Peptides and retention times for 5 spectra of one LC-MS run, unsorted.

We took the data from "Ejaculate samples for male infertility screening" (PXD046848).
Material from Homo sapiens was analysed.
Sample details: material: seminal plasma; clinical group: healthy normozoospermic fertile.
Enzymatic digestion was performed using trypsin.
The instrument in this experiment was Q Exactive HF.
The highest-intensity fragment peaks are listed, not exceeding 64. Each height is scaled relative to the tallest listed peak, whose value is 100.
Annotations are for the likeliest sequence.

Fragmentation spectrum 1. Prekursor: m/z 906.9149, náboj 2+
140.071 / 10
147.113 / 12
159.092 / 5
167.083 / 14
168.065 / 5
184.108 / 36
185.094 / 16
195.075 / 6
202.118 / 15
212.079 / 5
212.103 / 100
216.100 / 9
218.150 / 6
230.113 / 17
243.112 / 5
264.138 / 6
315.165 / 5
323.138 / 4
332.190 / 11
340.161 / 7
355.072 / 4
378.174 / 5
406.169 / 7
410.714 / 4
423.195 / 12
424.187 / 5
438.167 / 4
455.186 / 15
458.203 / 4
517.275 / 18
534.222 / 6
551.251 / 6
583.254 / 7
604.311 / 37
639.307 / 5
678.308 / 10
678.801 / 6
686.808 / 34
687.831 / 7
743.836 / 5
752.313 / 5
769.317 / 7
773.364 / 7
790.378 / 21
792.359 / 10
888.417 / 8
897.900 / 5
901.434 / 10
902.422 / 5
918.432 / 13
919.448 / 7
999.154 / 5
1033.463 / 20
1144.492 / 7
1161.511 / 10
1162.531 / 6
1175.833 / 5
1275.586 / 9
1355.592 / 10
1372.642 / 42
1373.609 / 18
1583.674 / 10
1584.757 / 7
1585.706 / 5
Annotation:
y1: 147.113
y2: 218.150
y3: 332.190
y5: 517.275
y6: 604.311
y7: 790.378
y8: 918.432
y9: 1033.463
y10: 1161.511
y11: 1275.586
y12: 1372.642
y12^2: 686.808
y13^2: 743.836
y14^2: 792.359
b2: 230.113
y3-NH3: 315.165
y7-NH3: 773.364
y8-NH3: 901.434
y10-NH3: 1144.492
y12-NH3: 1355.592
y12-NH3^2: 678.308
b2-H2O: 212.103
b4-H2O: 423.195
b4-NH3: 424.187
a2: 202.118
precursor-H2O^2: 897.900
int PNQ: 340.161
int PNQD: 455.186
immonium W: 159.092
Candidates: {"QTPNPNQDQWSGQNAK": "firm"}
Eluted at 20.1 min

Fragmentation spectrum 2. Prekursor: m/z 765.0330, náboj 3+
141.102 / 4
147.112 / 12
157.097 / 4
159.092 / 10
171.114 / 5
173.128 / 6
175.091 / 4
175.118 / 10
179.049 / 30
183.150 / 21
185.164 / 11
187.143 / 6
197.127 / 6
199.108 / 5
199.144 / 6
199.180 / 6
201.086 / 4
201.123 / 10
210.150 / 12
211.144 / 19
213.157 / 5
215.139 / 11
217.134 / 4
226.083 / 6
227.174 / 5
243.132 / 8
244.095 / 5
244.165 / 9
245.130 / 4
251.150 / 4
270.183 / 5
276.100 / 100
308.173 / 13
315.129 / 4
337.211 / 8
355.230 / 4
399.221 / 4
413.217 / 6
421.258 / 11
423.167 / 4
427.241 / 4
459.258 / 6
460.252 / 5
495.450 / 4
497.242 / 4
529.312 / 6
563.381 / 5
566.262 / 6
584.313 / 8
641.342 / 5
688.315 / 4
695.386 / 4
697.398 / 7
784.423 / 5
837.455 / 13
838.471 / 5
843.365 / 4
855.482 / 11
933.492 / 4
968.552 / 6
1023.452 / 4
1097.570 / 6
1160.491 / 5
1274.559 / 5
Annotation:
y1: 179.049
y2: 276.100
y3: 423.167
b2: 171.114
b3: 308.173
b4: 421.258
b5: 584.313
b6: 697.398
b7: 784.423
b8: 855.482
b9: 968.552
b8-H2O: 837.455
int PLMA: 413.217
Candidates: {"AVHLYISALENSC[+57.0215]PLMAFPC[+57.0215]": "firm"}
Eluted at 72.5 min

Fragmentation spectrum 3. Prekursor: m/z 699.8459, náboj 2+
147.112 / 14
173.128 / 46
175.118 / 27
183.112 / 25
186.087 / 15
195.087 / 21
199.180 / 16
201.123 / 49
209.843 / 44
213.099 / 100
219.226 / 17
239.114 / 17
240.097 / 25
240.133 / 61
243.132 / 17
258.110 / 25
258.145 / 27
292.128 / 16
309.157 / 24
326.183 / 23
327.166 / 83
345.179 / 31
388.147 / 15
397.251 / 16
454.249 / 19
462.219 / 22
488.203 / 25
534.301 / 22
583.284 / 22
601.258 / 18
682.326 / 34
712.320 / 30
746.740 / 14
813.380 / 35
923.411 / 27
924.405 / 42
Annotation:
y2: 213.099
y3: 326.183
y4: 454.249
y5: 583.284
y6: 712.320
y7: 813.380
b3: 258.145
b4: 345.179
y2-H2O: 195.087
y8-H2O: 923.411
y8-NH3: 924.405
y8-H2O^2: 462.219
b3-H2O: 240.133
b4-H2O: 327.166
int SI-CO: 173.128
int SI-H2O: 183.112
int SI: 201.123
int EQ-H2O: 240.097
int EQ: 258.110
int QTEE: 488.203
Candidates: {"GSISIQTEEQIHG": "firm"}
Eluted at 23.8 min

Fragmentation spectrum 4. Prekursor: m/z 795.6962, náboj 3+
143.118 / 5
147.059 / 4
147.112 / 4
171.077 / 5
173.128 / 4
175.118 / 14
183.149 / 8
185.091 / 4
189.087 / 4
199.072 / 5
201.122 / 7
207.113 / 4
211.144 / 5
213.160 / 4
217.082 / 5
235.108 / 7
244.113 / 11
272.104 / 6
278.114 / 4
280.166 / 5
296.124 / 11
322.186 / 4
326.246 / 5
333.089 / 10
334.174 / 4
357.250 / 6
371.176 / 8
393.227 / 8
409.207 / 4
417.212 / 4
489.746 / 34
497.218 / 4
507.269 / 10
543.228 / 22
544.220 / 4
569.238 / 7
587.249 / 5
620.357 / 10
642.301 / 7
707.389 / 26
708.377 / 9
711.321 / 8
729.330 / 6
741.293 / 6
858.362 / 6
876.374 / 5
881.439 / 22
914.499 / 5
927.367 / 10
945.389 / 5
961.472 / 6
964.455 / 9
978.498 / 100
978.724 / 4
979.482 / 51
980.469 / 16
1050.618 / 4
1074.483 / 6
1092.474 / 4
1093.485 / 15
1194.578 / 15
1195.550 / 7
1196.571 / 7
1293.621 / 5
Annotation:
y1: 175.118
y2: 322.186
y3: 393.227
y4: 507.269
y5: 620.357
y6: 707.389
y7: 881.439
y8: 978.498
y8^2: 489.746
y10: 1194.578
y11: 1293.621
b2: 217.082
b5: 587.249
b8: 858.362
b9: 945.389
b10: 1092.474
y8-NH3: 961.472
b2-H2O: 199.072
b3-H2O: 296.124
b4-H2O: 409.207
b5-H2O: 569.238
b7-H2O: 741.293
a2: 189.087
int VT-CO: 173.128
int PL-CO: 183.149
int SP: 185.091
int VT: 201.122
int SF-CO: 207.113
int PL: 211.144
int SF: 235.108
int C[+57.0215]GD: 333.089
int PLC[+57.0215]: 371.176
int PLC[+57.0215]GD: 543.228
Candidates: {"ESPLC[+57.0215]GDVSFVTDPC[+71.0371]SLNAFR": "good"}
Eluted at 61.3 min

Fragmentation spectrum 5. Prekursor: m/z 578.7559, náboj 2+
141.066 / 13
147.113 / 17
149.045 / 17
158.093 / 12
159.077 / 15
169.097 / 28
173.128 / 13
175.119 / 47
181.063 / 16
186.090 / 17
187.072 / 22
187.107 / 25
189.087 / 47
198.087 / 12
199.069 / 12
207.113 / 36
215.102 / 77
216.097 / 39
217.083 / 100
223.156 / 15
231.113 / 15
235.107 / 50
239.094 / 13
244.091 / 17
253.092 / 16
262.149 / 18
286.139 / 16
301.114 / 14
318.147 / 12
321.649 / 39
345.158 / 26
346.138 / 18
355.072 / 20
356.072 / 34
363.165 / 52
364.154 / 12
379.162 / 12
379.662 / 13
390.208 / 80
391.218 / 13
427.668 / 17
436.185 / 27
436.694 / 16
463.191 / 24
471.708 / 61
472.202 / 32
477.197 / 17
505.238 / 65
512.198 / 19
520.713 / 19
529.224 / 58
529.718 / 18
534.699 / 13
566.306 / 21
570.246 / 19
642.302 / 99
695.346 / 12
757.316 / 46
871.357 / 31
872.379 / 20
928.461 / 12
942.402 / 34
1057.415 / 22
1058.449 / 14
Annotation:
y1: 175.119
y2: 262.149
y3: 390.208
y4: 505.238
y5: 642.302
y5^2: 321.649
y6: 757.316
y6^2: 379.162
y7: 871.357
y7^2: 436.185
y8: 942.402
y8^2: 471.708
y9: 1057.415
y9^2: 529.224
b2: 215.102
b3: 286.139
y1-NH3: 158.093
y7-NH3^2: 427.668
y8-NH3^2: 463.191
y9-NH3^2: 520.713
a2: 187.107
precursor-NH3^2: 570.246
int DA-CO: 159.077
int DA: 187.072
int QS-H2O: 198.087
int QS: 216.097
int DQ: 244.091
int DH: 253.092
int DAN: 301.114
Candidates: {"VDANDHDQSR": "firm"}
Eluted at 27.5 min